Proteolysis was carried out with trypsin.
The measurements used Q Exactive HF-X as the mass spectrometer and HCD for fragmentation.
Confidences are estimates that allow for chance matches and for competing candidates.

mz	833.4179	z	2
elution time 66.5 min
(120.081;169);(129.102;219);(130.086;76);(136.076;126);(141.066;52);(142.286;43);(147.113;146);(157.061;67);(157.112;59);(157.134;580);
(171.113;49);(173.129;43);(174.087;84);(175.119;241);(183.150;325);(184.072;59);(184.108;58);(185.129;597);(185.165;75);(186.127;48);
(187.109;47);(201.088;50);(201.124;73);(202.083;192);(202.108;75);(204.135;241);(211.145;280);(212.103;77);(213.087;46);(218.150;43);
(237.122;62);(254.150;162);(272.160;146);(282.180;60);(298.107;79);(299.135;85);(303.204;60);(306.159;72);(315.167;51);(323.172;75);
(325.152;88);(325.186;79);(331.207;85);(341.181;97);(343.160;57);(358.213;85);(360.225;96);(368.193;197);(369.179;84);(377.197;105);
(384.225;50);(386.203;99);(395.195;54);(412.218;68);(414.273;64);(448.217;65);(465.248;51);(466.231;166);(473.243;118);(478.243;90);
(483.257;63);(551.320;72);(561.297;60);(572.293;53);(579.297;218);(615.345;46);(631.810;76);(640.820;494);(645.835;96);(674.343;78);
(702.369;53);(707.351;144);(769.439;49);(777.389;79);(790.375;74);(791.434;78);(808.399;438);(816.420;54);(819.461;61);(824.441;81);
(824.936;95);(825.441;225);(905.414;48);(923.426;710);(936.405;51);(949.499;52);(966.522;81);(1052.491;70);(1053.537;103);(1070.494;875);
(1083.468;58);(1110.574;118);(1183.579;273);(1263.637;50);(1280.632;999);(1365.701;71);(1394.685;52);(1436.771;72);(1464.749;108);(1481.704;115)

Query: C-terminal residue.
It is arginine (R).

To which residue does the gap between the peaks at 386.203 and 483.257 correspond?
For a gap of 97.054, the match is proline (P), with residue mass 97.053.

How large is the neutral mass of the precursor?
By the relation M = (m/z − 1.00728) × 2, M is 1664.821 Da.

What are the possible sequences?
- ALSNPLFDTQTTAMR, probability 99%

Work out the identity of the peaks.
120.081 imm F
157.134 a2
173.129 internal-LS-CO
174.087 internal-SN-CO
175.119 y1
183.150 internal-PL-CO
184.072 internal-SN-H2O
184.108 internal-NP-CO
185.129 b2
201.124 internal-LS
202.083 internal-SN
211.145 internal-PL
212.103 internal-NP
254.150 b3-H2O
272.160 b3
299.135 internal-SNP
306.159 y2
315.167 internal-LSN
325.186 internal-NPL
358.213 internal-PLF
368.193 b4-H2O
369.179 b4-NH3
377.197 y3
386.203 b4
412.218 internal-LSNP
465.248 b5-H2O
466.231 b5-NH3
473.243 internal-PLFD
478.243 y4
483.257 b5
579.297 y5
631.810 y11-H2O(2+)
640.820 y11(2+)
707.351 y6
808.399 y7
905.414 y8-H2O
923.426 y8
1052.491 y9-H2O
1070.494 y9
1183.579 y10
1280.632 y11
1394.685 y12
1481.704 y13

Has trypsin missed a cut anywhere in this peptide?
No missed sites.

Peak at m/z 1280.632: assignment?
mz=1280.632; ion=y11; description=the last 11 residues (PLFDTQTTAMR), charge 1+

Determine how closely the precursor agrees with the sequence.
From the calculated m/z, 833.4169, an error of +1.2 ppm follows.